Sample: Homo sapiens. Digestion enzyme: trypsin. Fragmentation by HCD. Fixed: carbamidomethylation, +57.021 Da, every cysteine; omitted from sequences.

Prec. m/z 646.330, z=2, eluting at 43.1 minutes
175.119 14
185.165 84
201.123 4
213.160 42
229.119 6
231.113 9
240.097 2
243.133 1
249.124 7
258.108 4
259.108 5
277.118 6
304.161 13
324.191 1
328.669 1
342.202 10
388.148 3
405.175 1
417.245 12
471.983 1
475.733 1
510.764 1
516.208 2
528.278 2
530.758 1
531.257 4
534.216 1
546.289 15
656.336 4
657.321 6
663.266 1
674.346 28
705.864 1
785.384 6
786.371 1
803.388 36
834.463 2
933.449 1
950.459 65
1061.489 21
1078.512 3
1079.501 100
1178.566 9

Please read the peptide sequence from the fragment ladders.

A neutral mass of 1290.645 Da follows from the precursor at m/z 646.330 with charge 2+.

y-ion ladder, read starting at the C-terminus, from H2O plus a proton (19.018):
y1 175.119: +156.101 = R
y2 304.161: +129.042 = E
y3 417.245: +113.084 = L/I
y4 546.289: +129.044 = E
y5 674.346: +128.057 = Q
y6 803.388: +129.042 = E
y7 950.459: +147.071 = F
y8 1079.501: +129.042 = maybe E
y9 1178.566: +99.065 = V
Difference between MH+ and the last y ion: 113.09 = L/I

From a start of one proton (1.007), the b ions read from the N-terminal end:
b2 213.160: +212.153 = perhaps L/I + V (order unknown)
b3 342.202: +129.042 = maybe E

Result: LV[129.042 Da]FEQELER, incomplete where a mass is shown. Leu and Ile weigh the same, so both are written L.

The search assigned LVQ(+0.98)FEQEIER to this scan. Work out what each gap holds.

Gap 129.042 -> Q(+0.98) (129.043)
Whole peptide: calculated 1290.646 Da, measured 1290.645.

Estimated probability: 99%
Fragment assignments: 175.119 y1, 185.165 a2, 201.123 VQ(+0.98)-CO internal, 213.160 b2, 229.119 VQ(+0.98) internal, 240.097 EQ-H2O internal, 243.133 EI internal, 249.124 Q(+0.98)F-CO internal, 258.108 EQ internal, 277.118 Q(+0.98)F internal, 304.161 y2, 324.191 b3-H2O, 328.669 y5-H2O^2+, 342.202 b3, 405.175 FEQ internal, 417.245 y3, 475.733 y7^2+, 528.278 y4-H2O, 534.216 Q(+0.98)FEQ internal, 546.289 y4, 656.336 y5-H2O, 657.321 y5-NH3, 674.346 y5, 785.384 y6-H2O, 803.388 y6, 950.459 y7, 1061.489 y8-H2O, 1079.501 y8, 1178.566 y9